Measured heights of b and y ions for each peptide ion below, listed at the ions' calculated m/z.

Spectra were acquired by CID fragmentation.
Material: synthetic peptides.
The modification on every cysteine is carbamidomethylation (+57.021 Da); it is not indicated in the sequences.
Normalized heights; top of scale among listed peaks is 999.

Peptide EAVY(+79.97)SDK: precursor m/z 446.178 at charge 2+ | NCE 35
147.113: I = 40 y1
201.087: I = 50 b2
262.140: I = 70 y2
300.155: I = 30 b3
346.139: I = 999 y5 2+
349.172: I = 290 y3
381.657: I = 10 y6 2+
543.185: I = 30 b4
592.201: I = 450 y4
630.217: I = 30 b5
691.270: I = 140 y5
745.244: I = 40 b6

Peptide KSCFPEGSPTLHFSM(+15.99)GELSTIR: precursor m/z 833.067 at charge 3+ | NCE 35
359.708: I = 24 y6 2+
376.165: I = 49 b3
389.251: I = 49 y3
476.283: I = 73 y4
495.721: I = 49 b9 2+
505.253: I = 49 y9 2+
523.233: I = 122 b4
546.245: I = 49 b10 2+
578.787: I = 49 y10 2+
589.367: I = 146 y5
602.787: I = 49 b11 2+
620.286: I = 49 b5
647.316: I = 292 y11 2+
671.316: I = 536 b12 2+
703.858: I = 146 y12 2+
718.409: I = 122 y6
744.851: I = 536 b13 2+
749.329: I = 341 b6
754.382: I = 122 y13 2+
775.431: I = 292 y7
788.367: I = 317 b14 2+
802.909: I = 341 y14 2+
806.350: I = 292 b7
846.425: I = 24 y15 2+
861.884: I = 97 b15 2+
874.935: I = 244 y16 2+
890.395: I = 73 b16 2+
893.382: I = 97 b8
922.466: I = 171 y8
939.457: I = 97 y17 2+
954.916: I = 73 b17 2+
987.983: I = 999 y18 2+
990.435: I = 73 b9
1009.498: I = 487 y9
1011.458: I = 171 b18 2+
1054.974: I = 97 b19 2+
1061.517: I = 292 y19 2+
1091.483: I = 122 b10
1105.498: I = 73 b20 2+
1141.533: I = 244 y20 2+
1156.567: I = 414 y10
1162.040: I = 97 b21 2+
1185.049: I = 634 y21 2+
1204.567: I = 366 b11
1293.626: I = 146 y11
1341.626: I = 49 b12
1406.710: I = 24 y12

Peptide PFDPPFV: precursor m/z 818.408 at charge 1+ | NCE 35
245.128: I = 20 b2
265.155: I = 20 y2
360.155: I = 60 b3
362.207: I = 110 y3
457.208: I = 90 b4
459.260: I = 999 y4
554.261: I = 20 b5
574.287: I = 150 y5
701.329: I = 250 b6

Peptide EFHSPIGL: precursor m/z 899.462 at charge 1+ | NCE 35
399.260: I = 330 y4
414.177: I = 220 b3
486.292: I = 290 y5
501.209: I = 999 b4
598.262: I = 30 b5
623.351: I = 490 y6
711.346: I = 360 b6
768.367: I = 260 b7
770.420: I = 180 y7